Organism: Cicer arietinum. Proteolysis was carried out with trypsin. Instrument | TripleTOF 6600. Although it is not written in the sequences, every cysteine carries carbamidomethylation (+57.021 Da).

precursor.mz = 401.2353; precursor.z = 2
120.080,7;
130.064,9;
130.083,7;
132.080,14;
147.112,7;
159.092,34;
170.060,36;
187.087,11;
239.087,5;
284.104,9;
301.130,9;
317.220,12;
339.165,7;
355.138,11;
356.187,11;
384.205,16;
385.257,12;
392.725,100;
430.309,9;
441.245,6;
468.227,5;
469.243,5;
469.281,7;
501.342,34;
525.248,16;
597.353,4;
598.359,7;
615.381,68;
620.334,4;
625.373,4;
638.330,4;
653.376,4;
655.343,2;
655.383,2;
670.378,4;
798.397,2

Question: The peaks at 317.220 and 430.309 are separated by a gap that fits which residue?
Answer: gap=113.089; residue=leucine or isoleucine (L/I); residue mass=113.084

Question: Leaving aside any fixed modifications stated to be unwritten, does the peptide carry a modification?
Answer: None to report.

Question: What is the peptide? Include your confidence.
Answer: WNALGIK [0.99]

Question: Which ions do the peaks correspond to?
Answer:
m/z 147.112: y1
m/z 317.220: y3
m/z 430.309: y4
m/z 501.342: y5
m/z 615.381: y6
m/z 301.130: b2
m/z 598.359: y6-NH3
m/z 284.104: b2-NH3
m/z 355.138: b3-NH3
m/z 468.227: b4-NH3
m/z 525.248: b5-NH3
m/z 638.330: b6-NH3
m/z 392.725: precursor-NH3(2+)
m/z 159.092: immonium W

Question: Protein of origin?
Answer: Probable bifunctional methylthioribulose-1-phosphate dehydratase/enolase-phosphatase E1 (LOC101495055, A0A1S2XIL6), residues 411 to 417.